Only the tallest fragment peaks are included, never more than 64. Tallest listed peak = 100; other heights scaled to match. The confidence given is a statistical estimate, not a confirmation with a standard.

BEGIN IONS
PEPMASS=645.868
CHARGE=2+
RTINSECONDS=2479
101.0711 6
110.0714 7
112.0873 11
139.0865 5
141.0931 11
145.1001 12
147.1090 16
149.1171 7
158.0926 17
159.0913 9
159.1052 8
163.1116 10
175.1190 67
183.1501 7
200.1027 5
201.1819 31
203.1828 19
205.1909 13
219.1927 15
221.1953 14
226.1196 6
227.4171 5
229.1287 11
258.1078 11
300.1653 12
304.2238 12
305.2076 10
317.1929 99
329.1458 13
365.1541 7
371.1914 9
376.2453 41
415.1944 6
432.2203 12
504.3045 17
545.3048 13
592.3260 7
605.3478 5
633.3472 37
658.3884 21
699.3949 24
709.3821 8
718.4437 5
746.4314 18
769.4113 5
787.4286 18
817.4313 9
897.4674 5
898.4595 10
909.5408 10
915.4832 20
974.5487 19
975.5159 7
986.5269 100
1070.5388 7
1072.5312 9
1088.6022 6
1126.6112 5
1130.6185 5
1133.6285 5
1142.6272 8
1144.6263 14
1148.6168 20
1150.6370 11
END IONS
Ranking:
1. [+304.2054]-AQELLDAAR (almost certain)
Formula: C48[13C]7H95N16[15N]O18
Calculated mass: 1289.7246 Da
Intensity explained: 50%
Bonds covered: 7 of 8
Order taken from the database: none
Assigned peaks: 101.0711: Q immonium, 112.0873: R-NH3 immonium, 158.0926: y1-NH3+, 175.1190: y1+, 229.1287: y2-NH3+, 258.1078: QE internal, 300.1653: y3-NH3+, 317.1929: y3+, 371.1914: QEL internal, 376.2453: b1+, 415.1944: y4-NH3+, 432.2203: y4+, 504.3045: b2+, 545.3048: y5+, 605.3478: a3+, 633.3472: b3+, 658.3884: y6+, 718.4437: a4+, 746.4314: b4+, 769.4113: y7-H2O+, 787.4286: y7+, 897.4674: y8-H2O+, 898.4595: y8-NH3+, 915.4832: y8+, 974.5487: b6+

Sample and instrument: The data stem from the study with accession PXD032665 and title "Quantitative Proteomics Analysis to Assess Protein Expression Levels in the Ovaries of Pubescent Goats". organism=Capra hircus. The study compares ovarian protein abundance between prepubertal and pubertal goats of an indigenous breed to find proteins linked to puberty onset. Left ovaries from three prepubertal and three pubertal goats were labelled with iTRAQ, pooled and analysed together by LC-MS/MS. Sample conditions: strain: Anhui white goat; material: ovary; itraq mix: prepubertal and pubertal ovaries. Proteins were cut into peptides with trypsin. Which instrument? Q Exactive HF.